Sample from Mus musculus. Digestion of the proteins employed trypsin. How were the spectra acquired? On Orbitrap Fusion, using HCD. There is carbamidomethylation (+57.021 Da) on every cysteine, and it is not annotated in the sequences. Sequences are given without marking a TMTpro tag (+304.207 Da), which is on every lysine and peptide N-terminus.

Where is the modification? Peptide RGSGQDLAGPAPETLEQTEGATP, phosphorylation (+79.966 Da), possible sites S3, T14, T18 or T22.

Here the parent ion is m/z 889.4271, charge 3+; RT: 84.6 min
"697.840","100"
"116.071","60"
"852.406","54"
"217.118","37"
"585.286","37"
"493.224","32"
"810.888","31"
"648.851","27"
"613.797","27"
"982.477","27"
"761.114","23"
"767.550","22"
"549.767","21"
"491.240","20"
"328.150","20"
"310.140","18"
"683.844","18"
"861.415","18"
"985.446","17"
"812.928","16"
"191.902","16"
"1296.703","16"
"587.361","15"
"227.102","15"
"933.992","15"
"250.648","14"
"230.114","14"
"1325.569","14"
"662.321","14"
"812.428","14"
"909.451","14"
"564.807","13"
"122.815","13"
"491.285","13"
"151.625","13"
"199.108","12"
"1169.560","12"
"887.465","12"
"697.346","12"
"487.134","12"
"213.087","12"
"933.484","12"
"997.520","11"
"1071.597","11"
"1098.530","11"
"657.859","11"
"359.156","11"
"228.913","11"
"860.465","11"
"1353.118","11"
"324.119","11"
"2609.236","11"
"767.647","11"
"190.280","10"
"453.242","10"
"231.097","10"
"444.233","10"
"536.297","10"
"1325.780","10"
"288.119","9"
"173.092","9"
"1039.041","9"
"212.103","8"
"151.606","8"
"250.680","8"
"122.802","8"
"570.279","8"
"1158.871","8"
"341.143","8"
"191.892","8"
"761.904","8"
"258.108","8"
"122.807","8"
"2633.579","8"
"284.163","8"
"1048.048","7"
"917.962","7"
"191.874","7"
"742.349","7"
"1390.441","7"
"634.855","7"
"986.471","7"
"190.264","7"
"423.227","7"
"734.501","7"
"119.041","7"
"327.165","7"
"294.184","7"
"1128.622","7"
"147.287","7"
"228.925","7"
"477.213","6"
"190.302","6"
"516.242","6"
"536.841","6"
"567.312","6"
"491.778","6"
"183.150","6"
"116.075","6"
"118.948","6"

b6++ at 493.224, b8++ at 585.286 and b11++ at 697.840 can be explained by S3 but not by T14. Agreement with b6++ at 493.224, b8++ at 585.286 and b11++ at 697.840 is found for S3 but not for T18. Ion evidence (y2 at 217.118, b8++ at 585.286 and b11++ at 697.840) fits S3, not T22. The site is S3, that is, RGS[Phospho]GQDLAGPAPETLEQTEGATP.

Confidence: 99%
Fragment assignments:
- 116.071: y1
- 173.092: int(AT)
- 199.108: y2-H2O
- 212.103: int(QT-H2O)
- 213.087: int(ET-H2O)
- 217.118: y2
- 227.102: int(PE)
- 230.114: int(QT)
- 231.097: int(ET)
- 258.108: int(EQ)
- 288.119: int(TEG)
- 294.184: b3-H3PO4++
- 310.140: int(PET-H2O)
- 327.165: y4-H2O
- 328.150: int(PET)
- 341.143: int(EQT-H2O)
- 359.156: int(EQT)
- 444.233: b6-H3PO4++
- 493.224: b6++
- 536.297: b8-H3PO4++
- 549.767: b7++
- 564.807: b9-H3PO4++
- 570.279: int(PETLE)
- 585.286: b8++
- 587.361: b3-H3PO4
- 613.797: b9++
- 648.851: b11-H3PO4++
- 662.321: b10++
- 697.840: b11++
- 742.349: b4
- 761.904: b13-H3PO4++
- 810.888: b13++
- 812.428: b14-H3PO4++
- 812.928: b14-H3PO4++ isotope
- 852.406: b5-H2O
- 861.415: b14++
- 887.465: b6-H3PO4
- 909.451: b15-NH3++
- 917.962: b15++
- 933.484: b16-H3PO4++
- 933.992: b16-H3PO4++ isotope
- 982.477: b16++
- 985.446: b6
- 997.520: b17-H3PO4++
- 1048.048: b18-H3PO4++
- 1071.597: b8-H3PO4
- 1098.530: b7
- 1169.560: b8
- 1296.703: b11-H3PO4